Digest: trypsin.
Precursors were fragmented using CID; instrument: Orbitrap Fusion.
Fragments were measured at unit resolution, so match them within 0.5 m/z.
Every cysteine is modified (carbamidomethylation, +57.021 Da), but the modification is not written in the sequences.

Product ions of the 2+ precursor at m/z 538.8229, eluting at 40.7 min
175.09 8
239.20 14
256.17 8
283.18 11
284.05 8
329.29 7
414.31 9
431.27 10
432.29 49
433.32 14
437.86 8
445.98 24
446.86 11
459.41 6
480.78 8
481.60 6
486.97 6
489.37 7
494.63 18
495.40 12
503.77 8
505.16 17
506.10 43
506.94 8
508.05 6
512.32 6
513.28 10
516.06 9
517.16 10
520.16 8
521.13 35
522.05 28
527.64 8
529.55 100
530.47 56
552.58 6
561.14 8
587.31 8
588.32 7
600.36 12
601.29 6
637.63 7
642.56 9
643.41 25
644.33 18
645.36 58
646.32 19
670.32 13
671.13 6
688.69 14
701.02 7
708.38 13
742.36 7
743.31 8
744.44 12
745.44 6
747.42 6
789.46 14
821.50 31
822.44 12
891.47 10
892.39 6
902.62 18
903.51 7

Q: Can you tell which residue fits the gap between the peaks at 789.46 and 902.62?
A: The interval measures 113.16 and matches leucine or isoleucine (L/I), residue mass 113.08.

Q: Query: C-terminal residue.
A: Arginine, written R.

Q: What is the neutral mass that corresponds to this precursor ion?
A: 1075.631 Da = 2 × (m/z − 1.00728).

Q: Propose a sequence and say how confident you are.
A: VRLFESGLR
Confidence: 99%

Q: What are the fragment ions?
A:
ion	m/z
y1	175.09
b2-NH3	239.20
b2	256.17
y4-H2O	414.31
y4	432.29
y4 isotope	433.32
y8++	489.37
p-H2O++	529.55
b5	645.36
b5 isotope	646.32
y6	708.38
b7	789.46
y7	821.50
y7 isotope	822.44
b8	902.62
b8 isotope	903.51

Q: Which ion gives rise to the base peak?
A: At m/z 529.55 the ion is p-H2O++, which denotes the whole peptide after loss of water.

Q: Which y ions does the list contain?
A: y1, y4, y6, y7 and y8.

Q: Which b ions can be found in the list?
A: b2, b5, b7 and b8.